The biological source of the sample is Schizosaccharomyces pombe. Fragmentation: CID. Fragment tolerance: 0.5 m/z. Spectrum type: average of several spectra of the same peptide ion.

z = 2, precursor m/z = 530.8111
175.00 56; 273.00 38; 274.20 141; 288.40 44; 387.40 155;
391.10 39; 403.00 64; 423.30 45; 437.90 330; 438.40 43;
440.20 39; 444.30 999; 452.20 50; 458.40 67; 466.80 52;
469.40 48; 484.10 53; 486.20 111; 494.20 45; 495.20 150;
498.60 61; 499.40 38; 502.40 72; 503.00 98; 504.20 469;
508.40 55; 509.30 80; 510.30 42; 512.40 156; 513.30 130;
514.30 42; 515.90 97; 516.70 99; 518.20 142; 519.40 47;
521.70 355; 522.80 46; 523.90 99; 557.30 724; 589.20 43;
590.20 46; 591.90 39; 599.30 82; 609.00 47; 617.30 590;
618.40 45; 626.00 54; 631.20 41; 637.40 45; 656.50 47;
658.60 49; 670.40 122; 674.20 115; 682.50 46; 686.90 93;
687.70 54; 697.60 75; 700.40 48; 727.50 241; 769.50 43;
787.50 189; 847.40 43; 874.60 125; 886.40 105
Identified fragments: 175.00 -> y1 +R, 274.20 -> y2 +V, 387.40 -> y3 +I, 444.30 -> y4 +G, 557.30 -> y5 +L, 670.40 -> y6 +L, 727.50 -> y7 +G, 874.60 -> y8 +F, 437.90 -> y8²⁺, 495.20 -> y9²⁺ +D, 391.10 -> b4, 504.20 -> b5 +L, 617.30 -> b6 +L, 674.20 -> b7 +G, 787.50 -> b8 +I, 886.40 -> b9 +V, 486.20 -> b5-H2O, 599.30 -> b6-H2O, 769.50 -> b8-H2O, 521.70 -> parent-H2O²⁺, 618.40 -> b6 13C
Best candidate: ADFGLLGIVR
Match probability: 99%
Modified residues: none; Formula: C49H81N13O13; Theoretical neutral mass: 1059.6077 Da; Share of listed intensity explained: 66%; Taxon: Schizosaccharomyces pombe